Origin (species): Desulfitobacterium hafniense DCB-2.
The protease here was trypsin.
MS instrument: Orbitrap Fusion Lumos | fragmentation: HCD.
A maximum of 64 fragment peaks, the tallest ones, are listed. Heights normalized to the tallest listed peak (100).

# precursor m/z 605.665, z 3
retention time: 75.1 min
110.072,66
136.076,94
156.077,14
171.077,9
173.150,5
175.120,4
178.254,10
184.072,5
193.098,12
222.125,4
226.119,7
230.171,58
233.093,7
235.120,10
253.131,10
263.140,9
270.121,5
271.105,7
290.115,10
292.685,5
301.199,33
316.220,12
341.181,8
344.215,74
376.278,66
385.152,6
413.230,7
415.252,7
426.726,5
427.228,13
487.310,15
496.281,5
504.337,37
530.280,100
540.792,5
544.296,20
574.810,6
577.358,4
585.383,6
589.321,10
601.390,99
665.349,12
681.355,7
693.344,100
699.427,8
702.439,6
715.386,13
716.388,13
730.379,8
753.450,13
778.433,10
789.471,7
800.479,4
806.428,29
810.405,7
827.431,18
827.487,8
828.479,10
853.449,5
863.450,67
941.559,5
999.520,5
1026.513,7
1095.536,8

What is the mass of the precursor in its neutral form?
First m/z − 1.00728, then × 3: 1813.973 Da.

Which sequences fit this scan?
(+229.16)-NADYIGYSTPQK(+229.16)
Conf.: 99%
Runners-up: none

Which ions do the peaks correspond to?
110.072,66 ?
136.076,94 imm(Y)
156.077,14 ?
171.077,9 ?
173.150,5 ?
175.120,4 ?
178.254,10 ?
184.072,5 ?
193.098,12 ?
222.125,4 ?
226.119,7 internal-PQ
230.171,58 cleaved tag
233.093,7 ?
235.120,10 ?
253.131,10 ?
263.140,9 ?
270.121,5 ?
271.105,7 ?
290.115,10 ?
292.685,5 y3-NH3++
301.199,33 y3++
316.220,12 a1
341.181,8 ?
344.215,74 b1
376.278,66 y1
385.152,6 ?
413.230,7 ?
415.252,7 b2
426.726,5 ?
427.228,13 ?
487.310,15 y2-NH3
496.281,5 y7-H2O++
504.337,37 y2
530.280,100 b3
540.792,5 ?
544.296,20 ?
574.810,6 ?
577.358,4 ?
585.383,6 ?
589.321,10 ?
601.390,99 y3
665.349,12 a4
681.355,7 ?
693.344,100 b4
699.427,8 ?
702.439,6 y4
715.386,13 ?
716.388,13 ?
730.379,8 ?
753.450,13 ?
778.433,10 a5
789.471,7 y5
800.479,4 ?
806.428,29 b5
810.405,7 ?
827.431,18 ?
827.487,8 ?
828.479,10 ?
853.449,5 ?
863.450,67 b6
941.559,5 ?
999.520,5 ?
1026.513,7 b7
1095.536,8 b8-H2O

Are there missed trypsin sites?
Missed cleavages: none.

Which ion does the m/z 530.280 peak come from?
The ion b3 accounts for m/z 530.280: the first 3 residues (NAD), charge 1+.

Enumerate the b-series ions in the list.
b1, b2, b3, b4, b5, b6 and b7.